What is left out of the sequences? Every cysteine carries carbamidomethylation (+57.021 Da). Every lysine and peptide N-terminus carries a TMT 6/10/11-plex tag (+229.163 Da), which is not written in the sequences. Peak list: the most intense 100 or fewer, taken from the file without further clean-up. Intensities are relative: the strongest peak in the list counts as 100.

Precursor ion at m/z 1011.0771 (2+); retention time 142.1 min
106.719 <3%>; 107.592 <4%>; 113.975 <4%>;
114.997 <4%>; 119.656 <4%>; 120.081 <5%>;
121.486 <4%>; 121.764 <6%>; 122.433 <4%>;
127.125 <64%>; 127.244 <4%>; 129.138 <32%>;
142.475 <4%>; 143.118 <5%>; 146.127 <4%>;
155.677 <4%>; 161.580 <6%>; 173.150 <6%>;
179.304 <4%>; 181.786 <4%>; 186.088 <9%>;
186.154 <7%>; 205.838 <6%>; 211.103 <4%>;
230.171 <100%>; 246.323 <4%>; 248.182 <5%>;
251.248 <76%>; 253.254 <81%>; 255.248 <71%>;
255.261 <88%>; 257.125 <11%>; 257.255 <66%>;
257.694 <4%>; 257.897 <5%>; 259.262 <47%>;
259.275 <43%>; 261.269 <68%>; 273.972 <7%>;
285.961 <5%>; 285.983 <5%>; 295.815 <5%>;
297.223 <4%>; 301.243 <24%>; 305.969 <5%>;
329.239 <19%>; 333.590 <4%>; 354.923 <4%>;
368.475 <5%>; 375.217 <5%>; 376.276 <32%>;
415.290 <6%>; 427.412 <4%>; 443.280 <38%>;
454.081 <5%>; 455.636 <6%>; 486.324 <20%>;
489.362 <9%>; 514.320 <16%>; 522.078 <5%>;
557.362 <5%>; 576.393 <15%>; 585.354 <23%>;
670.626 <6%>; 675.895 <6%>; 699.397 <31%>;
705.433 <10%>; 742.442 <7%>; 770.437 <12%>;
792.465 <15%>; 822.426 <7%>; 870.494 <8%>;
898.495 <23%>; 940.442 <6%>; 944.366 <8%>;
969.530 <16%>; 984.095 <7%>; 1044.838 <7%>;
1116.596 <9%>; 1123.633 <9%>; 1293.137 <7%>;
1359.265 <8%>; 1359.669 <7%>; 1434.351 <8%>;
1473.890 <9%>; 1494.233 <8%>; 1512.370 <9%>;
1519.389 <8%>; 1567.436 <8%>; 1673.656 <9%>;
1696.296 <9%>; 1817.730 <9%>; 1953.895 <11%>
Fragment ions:
- y1 +K, 376.276
- y2 +I, 489.362
- y3 +S, 576.393
- y4 +E, 705.433
- y5 +S, 792.465
- b1 +V, 329.239
- b2 +N, 443.280
- b3 +A, 514.320
- b4 +A, 585.354
- b5 +N, 699.397
- b6 +A, 770.437
- b7 +Q, 898.495
- b8 +A, 969.530
- b9 +F, 1116.596
- a1, 301.243
- a2, 415.290
- a3, 486.324
- a4, 557.362
- a6, 742.442
- a7, 870.494
- NAA internal, 257.125
- imm(F), 120.081
- intact tag, 230.171
- reporter ion, 127.125
- reporter ion, 129.138
Proposed peptides: {"VNAANAQAFLSESIK": "near certain"}
Elemental formula: C84[13C]8H151N21[15N]2O27
Theoretical neutral mass: 2020.1359 Da
Matched intensity: 38%
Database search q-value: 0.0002
Neutral mass: 2020.140 Da

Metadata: The sample was sourced from Mytilus galloprovincialis. Enzyme used for proteolysis: trypsin. Instrument = LTQ Orbitrap Elite.